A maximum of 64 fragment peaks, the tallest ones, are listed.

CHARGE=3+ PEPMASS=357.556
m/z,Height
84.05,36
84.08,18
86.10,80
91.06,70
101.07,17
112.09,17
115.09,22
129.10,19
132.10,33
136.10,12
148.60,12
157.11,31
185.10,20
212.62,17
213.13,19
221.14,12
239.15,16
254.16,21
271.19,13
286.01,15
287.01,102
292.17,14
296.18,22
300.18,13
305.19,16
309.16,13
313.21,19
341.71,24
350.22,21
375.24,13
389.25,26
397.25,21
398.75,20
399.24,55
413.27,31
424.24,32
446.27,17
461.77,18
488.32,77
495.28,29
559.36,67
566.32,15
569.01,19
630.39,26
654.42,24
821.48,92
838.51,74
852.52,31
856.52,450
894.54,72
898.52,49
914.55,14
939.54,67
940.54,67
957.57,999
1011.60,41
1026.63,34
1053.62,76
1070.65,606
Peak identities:
ion	m/z
imm. Q-NH3	84.05
imm. L/I	86.10
imm. Q	101.07
imm. R-NH3	112.09
y1	132.10
b2-NH3²⁺	148.60
b2²⁺	157.11
b3-NH3²⁺	212.62
b3²⁺	221.14
b5²⁺	292.17
b2-NH3	296.18
b2	313.21
b6²⁺	341.71
y3	389.25
a3	413.27
b3-NH3	424.24
b8-NH3²⁺	461.77
y4	488.32
b4-NH3	495.28
y5	559.36
b5-NH3	566.32
y6	630.39
b7-NH3	821.48
b7	838.51
y8	914.55
precursor	1070.65
Proposed peptide: RRQAAVRTL
Chance of being right: 99%
PTMs: none; Elemental formula: C44H83N19O12; Monoisotopic mass: 1069.6469 Da; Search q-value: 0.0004; Protein match: Voltage-gated chloride channel TMC4 (TMC4, Q7Z404); Residues: 330-338; Precursor neutral mass: 1069.646 Da; Residues whose order the peaks leave open: none

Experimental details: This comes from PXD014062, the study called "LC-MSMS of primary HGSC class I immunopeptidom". Sample: Homo sapiens. Sample conditions: material: ovarian tumor tissue; clinical group: high-grade serous ovarian carcinoma; extract: MHC class I immunoprecipitated peptides (W6/32). Protease: none. Spectra were acquired on Q Exactive HF.